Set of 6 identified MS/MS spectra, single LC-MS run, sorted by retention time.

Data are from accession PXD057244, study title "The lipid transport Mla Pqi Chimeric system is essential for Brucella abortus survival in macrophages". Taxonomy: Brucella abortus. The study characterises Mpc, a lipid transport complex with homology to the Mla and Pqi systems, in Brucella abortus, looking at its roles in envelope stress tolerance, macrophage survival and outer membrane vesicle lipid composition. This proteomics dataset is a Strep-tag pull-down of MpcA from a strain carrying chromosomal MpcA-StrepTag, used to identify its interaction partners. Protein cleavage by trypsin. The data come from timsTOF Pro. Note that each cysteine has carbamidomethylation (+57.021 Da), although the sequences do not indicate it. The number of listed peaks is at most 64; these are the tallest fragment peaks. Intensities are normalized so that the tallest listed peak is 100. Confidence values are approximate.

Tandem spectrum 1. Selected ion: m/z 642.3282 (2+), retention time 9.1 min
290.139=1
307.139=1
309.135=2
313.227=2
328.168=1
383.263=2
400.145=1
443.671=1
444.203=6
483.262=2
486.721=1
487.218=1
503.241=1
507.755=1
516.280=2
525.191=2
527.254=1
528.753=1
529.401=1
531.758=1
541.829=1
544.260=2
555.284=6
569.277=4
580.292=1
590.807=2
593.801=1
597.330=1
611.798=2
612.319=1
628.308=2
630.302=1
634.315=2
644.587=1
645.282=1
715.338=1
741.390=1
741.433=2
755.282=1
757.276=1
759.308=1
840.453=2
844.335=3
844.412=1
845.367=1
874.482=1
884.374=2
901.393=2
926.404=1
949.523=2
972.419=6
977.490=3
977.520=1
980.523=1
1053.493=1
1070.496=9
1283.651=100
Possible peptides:
1. VIVAGERDHCK - 90%
Ion assignments: {"1283.651": "parent", "972.419": "y8", "444.203": "y3", "569.277": "b10^2", "383.263": "b4", "949.523": "a9", "884.374": "y7-17", "901.393": "y7", "840.453": "b8", "486.721": "y8^2", "977.520": "b9", "527.254": "y9-18^2", "715.338": "y5", "1053.493": "y9-18", "307.139": "y2"}

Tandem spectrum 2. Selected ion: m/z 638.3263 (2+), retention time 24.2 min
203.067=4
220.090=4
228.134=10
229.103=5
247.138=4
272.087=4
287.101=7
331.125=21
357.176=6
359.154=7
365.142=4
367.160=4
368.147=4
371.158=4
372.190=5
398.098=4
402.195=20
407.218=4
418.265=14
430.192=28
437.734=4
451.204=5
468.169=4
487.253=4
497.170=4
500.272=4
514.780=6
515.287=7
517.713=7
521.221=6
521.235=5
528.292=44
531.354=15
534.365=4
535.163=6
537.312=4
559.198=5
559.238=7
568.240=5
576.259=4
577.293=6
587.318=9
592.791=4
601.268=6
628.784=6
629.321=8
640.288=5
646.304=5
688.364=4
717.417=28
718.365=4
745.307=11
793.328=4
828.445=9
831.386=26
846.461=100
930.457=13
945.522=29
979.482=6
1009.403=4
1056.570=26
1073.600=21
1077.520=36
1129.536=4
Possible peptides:
1. SDQVEGEIGLTK - 99%
Ion assignments: {"846.461": "y8", "528.292": "y10-18^2", "945.522": "y9", "717.417": "y7", "430.192": "b4", "1056.570": "y10-17", "1073.600": "y10", "331.125": "b3", "531.354": "y5", "418.265": "y4", "745.307": "b7", "228.134": "int. QV", "828.445": "y8-18", "629.321": "parent-18^2", "559.238": "b5", "357.176": "int. QVE", "1129.536": "b11", "203.067": "b2"}
Probably co-isolated: VVFVDESGPAQK (2+), giving y6 587.318, y8 831.386, b9 930.457, y10 1077.520

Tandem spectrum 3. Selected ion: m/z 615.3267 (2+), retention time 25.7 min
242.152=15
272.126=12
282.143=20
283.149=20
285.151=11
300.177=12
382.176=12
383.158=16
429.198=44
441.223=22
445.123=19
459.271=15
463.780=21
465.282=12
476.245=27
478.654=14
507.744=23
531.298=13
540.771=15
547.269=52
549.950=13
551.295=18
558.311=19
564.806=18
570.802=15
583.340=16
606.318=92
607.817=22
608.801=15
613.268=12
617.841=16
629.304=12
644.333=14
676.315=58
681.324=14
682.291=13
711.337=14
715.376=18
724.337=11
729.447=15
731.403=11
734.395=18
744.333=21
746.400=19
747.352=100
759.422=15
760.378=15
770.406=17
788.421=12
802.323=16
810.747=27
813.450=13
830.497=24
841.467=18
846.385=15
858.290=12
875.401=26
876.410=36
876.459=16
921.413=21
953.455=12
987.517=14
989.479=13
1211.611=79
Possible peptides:
1. QLIQAEGLDDK - 99%
Ion assignments: {"747.352": "y7", "606.318": "parent-18^2", "676.315": "y6", "547.269": "y5", "429.198": "y8-18^2", "875.401": "y8", "551.295": "y10^2", "242.152": "b2", "465.282": "b4-18"}

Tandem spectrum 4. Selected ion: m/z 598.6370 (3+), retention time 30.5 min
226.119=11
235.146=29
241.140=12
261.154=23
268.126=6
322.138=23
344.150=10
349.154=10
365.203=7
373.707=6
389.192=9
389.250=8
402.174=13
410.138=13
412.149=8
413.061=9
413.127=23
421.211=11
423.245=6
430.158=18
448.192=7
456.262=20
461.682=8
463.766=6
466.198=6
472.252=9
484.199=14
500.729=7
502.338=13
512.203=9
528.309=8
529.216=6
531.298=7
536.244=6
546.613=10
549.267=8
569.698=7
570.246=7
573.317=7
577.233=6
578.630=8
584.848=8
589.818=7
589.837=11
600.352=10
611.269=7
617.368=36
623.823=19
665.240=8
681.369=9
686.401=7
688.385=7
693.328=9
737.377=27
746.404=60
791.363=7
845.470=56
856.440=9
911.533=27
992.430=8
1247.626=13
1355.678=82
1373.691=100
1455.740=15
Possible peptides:
1. SAYVQGEDVVEDLKNK - 99%
Ion assignments: {"1373.691": "y12", "1355.678": "y12-18", "746.404": "y6", "845.470": "y7", "617.368": "y5", "322.138": "b3", "261.154": "y2", "430.158": "int. QGED", "1455.740": "y13-17", "502.338": "y4", "421.211": "b4", "389.250": "y3", "549.267": "b5", "373.707": "y6^2", "463.766": "y8-18^2", "423.245": "y7^2"}

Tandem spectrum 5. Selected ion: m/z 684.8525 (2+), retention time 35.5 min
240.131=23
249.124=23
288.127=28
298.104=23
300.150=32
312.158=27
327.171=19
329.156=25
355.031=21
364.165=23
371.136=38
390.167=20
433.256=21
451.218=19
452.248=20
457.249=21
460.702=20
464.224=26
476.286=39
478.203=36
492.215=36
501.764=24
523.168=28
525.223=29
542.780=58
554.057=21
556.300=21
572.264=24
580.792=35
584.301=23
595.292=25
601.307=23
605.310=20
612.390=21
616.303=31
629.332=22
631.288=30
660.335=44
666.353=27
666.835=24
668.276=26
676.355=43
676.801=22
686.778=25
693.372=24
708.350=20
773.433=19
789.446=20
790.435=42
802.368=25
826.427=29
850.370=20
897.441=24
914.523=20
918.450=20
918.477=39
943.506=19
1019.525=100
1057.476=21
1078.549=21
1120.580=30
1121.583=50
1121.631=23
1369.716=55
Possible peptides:
1. FTTTELAELESK - 99%
Ion assignments: {"1019.525": "y9", "676.355": "y6", "918.477": "y8", "1120.580": "y10", "249.124": "b2", "789.446": "y7", "605.310": "y5", "451.218": "b4"}

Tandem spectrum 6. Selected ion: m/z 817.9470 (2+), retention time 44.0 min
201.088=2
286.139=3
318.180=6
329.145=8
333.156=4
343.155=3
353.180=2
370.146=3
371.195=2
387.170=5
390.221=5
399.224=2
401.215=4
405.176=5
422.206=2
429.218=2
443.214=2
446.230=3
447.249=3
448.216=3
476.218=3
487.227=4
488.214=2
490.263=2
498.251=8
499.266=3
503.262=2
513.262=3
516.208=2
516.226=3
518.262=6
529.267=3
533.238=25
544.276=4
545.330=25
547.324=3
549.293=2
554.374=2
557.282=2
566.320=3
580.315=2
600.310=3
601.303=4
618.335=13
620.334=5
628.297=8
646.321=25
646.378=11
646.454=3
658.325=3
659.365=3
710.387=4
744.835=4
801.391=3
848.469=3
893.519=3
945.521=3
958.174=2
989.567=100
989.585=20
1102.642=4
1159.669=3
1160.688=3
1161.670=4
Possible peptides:
1. AEQFGIPVFTPTSLK - 99%
Ion assignments: {"989.567": "y9", "646.321": "b6", "545.330": "y5", "533.238": "b5", "646.378": "y6", "329.145": "b3", "628.297": "b6-18", "318.180": "int. FGI", "405.176": "int. EQF", "333.156": "int. QFG", "1102.642": "y10", "1159.669": "y11", "286.139": "int. PTS", "476.218": "b4", "201.088": "b2", "516.208": "b5-17", "399.224": "int. PTSL"}